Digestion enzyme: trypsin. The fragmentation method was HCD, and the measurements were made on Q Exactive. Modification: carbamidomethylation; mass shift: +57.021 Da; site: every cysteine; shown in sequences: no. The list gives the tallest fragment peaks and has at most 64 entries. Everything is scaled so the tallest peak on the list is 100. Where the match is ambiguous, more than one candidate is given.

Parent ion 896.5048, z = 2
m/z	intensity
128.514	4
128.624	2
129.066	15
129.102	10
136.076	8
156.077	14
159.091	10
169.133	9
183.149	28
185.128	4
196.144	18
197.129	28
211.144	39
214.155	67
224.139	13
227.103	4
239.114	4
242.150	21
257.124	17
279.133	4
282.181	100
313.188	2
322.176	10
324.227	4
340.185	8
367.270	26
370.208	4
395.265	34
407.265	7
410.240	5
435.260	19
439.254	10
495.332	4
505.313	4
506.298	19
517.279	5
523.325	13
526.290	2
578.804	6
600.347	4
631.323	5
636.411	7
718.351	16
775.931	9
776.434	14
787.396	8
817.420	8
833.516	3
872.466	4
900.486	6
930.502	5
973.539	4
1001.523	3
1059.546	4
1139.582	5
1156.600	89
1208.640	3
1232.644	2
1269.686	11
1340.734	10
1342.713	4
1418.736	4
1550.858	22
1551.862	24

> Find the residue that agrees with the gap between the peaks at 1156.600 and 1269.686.
Gap: 113.086 | Match: leucine or isoleucine (L/I) | Residue mass: 113.084

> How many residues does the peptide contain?
16 amino acid residues.

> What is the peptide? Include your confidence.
{"QIPLALPELVSNFITH": "secure"}

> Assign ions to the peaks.
156.08 (y1), 183.15 (internal IP-CO), 185.13 (internal LA), 211.14 (internal IP), 214.16 (a2), 224.14 (b2-H2O), 227.10 (internal PE), 239.11 (y2-H2O), 242.15 (b2), 257.12 (y2), 282.18 (internal PLA), 322.18 (b3-NH3), 324.23 (internal IPL), 340.19 (internal LPE), 370.21 (y3), 395.27 (internal IPLA), 435.26 (b4-NH3), 439.25 (internal PELV), 495.33 (a5), 505.31 (b5-H2O), 506.30 (b5-NH3), 517.28 (y4), 523.33 (b5), 526.29 (internal PELVS), 578.80 (y10^2), 631.32 (y5), 636.41 (b6), 718.35 (y6), 775.93 (y14^2), 776.43 (y14^2 isotope), 817.42 (y7), 930.50 (y8), 1059.55 (y9), 1139.58 (y10-NH3), 1156.60 (y10), 1269.69 (y11), 1340.73 (y12), 1550.86 (y14), 1551.86 (y14 isotope)

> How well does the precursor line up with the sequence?
The expected m/z is 896.5038, making the error +1.1 ppm.

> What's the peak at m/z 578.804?
Assignment for m/z 578.804: y10^2, i.e. the last 10 residues (PELVSNFITH), charge 2+.

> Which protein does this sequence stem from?
Spermatogenesis-associated protein 20-like TRX domain-containing protein (NEMVEDRAFT_v1g171824, A7SLB5), residues 632 to 647.